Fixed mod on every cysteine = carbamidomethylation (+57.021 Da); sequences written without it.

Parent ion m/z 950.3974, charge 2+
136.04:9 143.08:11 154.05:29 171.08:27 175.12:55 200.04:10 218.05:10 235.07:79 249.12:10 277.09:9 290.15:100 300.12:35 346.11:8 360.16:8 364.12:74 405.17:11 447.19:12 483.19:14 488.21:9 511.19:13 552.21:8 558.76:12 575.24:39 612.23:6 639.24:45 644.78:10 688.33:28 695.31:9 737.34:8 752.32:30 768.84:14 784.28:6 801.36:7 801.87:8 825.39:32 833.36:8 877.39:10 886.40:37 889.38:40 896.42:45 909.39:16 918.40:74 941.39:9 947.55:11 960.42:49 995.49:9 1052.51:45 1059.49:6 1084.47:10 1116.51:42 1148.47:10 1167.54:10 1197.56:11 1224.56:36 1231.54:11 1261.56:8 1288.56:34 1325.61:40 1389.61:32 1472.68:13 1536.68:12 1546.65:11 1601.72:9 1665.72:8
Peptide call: SM(+15.99)EFTGDGVAHLSM(+15.99)DDR
Assignment confidence: 99%
PTMs: oxidation on M2 and oxidation on M14
Error: +1.5 ppm
Intensity explained: 89%
Bond coverage: 15 of 16
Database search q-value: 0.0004
Source protein: 3-isopropylmalate dehydratase large subunit (leuC, A3DHI4)
Protein positions: 195-211
Protein's organism: Acetivibrio thermocellus
Measured neutral mass: 1898.780 Da
Residues the ladder does not order: S1-M2
Labelled peaks:
171.08  b2-CH4SO
175.12  y1
235.07  b2
249.12  internal FT
277.09  internal M(+15.99)E
290.15  y2
300.12  b3-CH4SO
346.11  b3-H2O
364.12  b3
405.17  y3
447.19  b4-CH4SO
483.19  a4
488.21  y4-CH4SO
511.19  b4
552.21  y4
558.76  y10^2+
575.24  y5-CH4SO
612.23  b5
639.24  y5
644.78  y12^2+
688.33  y6-CH4SO
695.31  y13^2+
752.32  y6
768.84  y14^2+
784.28  b7
801.36  y15-CH4SO^2+
801.87  y15-CH4SO^2+ 13C
825.39  y7-CH4SO
833.36  y15^2+
889.38  y7
896.42  y8-CH4SO
918.40  p-CH4SO^2+
941.39  p-H2O^2+
960.42  y8
995.49  y9-CH4SO
1052.51  y10-CH4SO
1059.49  y9
1084.47  b11-CH4SO
1116.51  y10
1148.47  b11
1167.54  y11-CH4SO
1197.56  b12-CH4SO
1224.56  y12-CH4SO
1231.54  y11
1261.56  b12
1288.56  y12
1325.61  y13-CH4SO
1389.61  y13
1472.68  y14-CH4SO
1536.68  y14
1546.65  b15-CH4SO
1601.72  y15-CH4SO
1665.72  y15

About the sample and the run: Conditions of this sample: organism: SEM1b microbial consortium (Ruminiclostridium thermocellum, Coprothermobacter proteolyticus, Methanothermobacter thermautotrophicus and others); material: cells from culture; medium: spruce cellulose medium; time: 38 h. The sample was digested using trypsin. Spectra were recorded on Q Exactive using HCD fragmentation.